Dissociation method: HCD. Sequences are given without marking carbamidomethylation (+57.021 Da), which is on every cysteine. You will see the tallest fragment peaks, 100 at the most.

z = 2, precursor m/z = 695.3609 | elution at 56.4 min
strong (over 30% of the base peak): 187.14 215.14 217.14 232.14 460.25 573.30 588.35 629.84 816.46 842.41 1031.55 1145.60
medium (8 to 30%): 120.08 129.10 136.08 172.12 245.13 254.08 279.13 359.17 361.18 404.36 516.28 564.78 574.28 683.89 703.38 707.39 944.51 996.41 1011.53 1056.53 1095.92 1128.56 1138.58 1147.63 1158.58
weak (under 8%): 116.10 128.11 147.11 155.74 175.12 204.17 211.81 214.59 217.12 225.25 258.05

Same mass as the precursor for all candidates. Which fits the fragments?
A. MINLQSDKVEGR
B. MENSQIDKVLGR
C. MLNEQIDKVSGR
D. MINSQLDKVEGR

D. The b and y ion matches total 14 for A, 4 for B, 10 for C and 17 for D.

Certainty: high
Matched peaks: 175.12 y1, 232.14 y2, 361.18 y3, 460.25 y4, 588.35 y5, 703.38 y6, 816.46 y7, 944.51 y8, 1031.55 y9, 516.28 y9^2, 1145.60 y10, 573.30 y10^2, 629.84 y11^2, 245.13 b2, 359.17 b3, 574.28 b5, 1158.58 b10, 1128.56 y10-NH3, 564.78 y10-NH3^2, 1011.53 b9-H2O, 217.14 a2